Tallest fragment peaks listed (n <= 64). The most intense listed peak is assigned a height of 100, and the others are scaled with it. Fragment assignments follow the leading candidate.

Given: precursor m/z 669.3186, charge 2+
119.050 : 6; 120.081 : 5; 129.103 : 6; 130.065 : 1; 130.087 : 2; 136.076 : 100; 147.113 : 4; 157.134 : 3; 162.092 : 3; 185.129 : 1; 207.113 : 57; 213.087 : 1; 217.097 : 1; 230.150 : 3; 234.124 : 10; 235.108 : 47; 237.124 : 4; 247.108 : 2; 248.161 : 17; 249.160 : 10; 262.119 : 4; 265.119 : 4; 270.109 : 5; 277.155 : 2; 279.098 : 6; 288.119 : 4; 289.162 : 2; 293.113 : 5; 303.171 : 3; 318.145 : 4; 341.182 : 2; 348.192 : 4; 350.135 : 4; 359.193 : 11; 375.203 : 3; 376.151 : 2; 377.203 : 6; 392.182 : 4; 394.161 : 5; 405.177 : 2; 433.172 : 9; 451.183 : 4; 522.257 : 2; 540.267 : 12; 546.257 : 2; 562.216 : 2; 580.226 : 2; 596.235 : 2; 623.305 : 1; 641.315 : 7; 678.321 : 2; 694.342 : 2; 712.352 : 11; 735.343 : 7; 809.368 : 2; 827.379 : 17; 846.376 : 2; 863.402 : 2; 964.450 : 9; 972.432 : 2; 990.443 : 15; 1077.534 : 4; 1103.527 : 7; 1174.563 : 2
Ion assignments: 147.113 y1 +K, 248.161 y2 +T, 377.203 y3 +E, 540.267 y4 +Y, 641.315 y5 +T, 712.352 y6 +A, 827.379 y7 +D, 990.443 y8 +Y, 1103.527 y9 +L, 1174.563 y10 +A, 235.108 b2 +YA, 348.192 b3 +L, 129.103 y1-H2O, 130.087 y1-NH3, 230.150 y2-H2O, 359.193 y3-H2O, 522.257 y4-H2O, 623.305 y5-H2O, 694.342 y6-H2O, 809.368 y7-H2O, 972.432 y8-H2O, 217.097 b2-H2O, 207.113 a2, 157.134 internal-AL-CO, 185.129 internal-AL, 237.124 internal-TY-CO, 247.108 internal-TY-H2O, 249.160 internal-LY-CO, 265.119 internal-TY, 270.109 internal-DAT-H2O, 277.155 internal-LY, 279.098 internal-YD, 288.119 internal-DAT, 293.113 internal-YE, 350.135 internal-YDA, 376.151 internal-TYE-H2O, 392.182 internal-LYD, 394.161 internal-TYE, 451.183 internal-YDAT, 136.076 immonium Y
Possible identities:
* YALYDATYETK, probability 99%
Modified residues: none; Chemical formula: C62H88N12O21; Monoisotopic mass: 1336.6187 Da; Explained intensity: 82%; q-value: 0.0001; Observed mass: 1336.623 Da; Order not fixed by the main ion series: none

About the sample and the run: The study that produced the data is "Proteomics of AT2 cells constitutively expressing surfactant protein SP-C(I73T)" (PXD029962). The biological material was derived from Mus musculus. Conditions of this sample: strain: C57BL/6J; material: isolated lung alveolar type 2 cells; genotype: Sftpc I73T knock-in (I73T/CreERT). The peptides come from proteins digested with trypsin. Instrument used: Q Exactive HF. Fragmentation used: HCD.